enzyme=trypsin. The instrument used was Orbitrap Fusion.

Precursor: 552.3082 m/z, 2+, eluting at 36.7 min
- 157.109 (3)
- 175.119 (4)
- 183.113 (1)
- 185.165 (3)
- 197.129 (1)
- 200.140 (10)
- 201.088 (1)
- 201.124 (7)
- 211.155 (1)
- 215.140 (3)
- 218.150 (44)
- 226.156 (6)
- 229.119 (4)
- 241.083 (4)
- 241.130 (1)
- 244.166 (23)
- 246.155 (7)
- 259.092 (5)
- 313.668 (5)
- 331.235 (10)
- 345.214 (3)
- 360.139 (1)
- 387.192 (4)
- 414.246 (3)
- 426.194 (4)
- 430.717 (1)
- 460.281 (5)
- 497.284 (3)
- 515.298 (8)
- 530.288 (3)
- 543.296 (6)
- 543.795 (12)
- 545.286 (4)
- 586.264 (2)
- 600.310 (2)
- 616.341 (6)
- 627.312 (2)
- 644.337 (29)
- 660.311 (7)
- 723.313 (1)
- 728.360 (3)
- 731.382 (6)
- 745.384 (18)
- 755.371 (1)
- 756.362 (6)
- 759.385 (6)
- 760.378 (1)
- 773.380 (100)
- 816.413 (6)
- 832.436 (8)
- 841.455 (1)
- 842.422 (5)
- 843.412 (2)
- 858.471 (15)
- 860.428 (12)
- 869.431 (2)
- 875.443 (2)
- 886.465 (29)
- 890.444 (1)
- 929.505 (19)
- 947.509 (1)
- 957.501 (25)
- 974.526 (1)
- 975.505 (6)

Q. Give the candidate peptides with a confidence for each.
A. RVSATEEIAK, probability 0.99

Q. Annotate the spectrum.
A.
y2-H2O 200.140
y2-NH3 201.124
y2 218.150
int EE-H2O 241.083
int EE 259.092
b6-H2O++ 313.668
y3 331.235
int TEE 360.139
b7++ 387.192
b4 414.246
y4 460.281
b5-H2O 497.284
b5 515.298
parent-H2O++ 543.296
parent-NH3++ 543.795
a6 616.341
b6-NH3 627.312
b6 644.337
a7 745.384
b7-H2O 755.371
b7 773.380
a8 858.471
b8-NH3 869.431
b8 886.465
a9 929.505
y9 947.509
b9 957.501
Probable second peptide in the scan: REPGGYVTPK, 2+, precursor 552.29. Ions: y2 244.166, y3 345.214, b6 660.311, b7 759.385, b8 860.428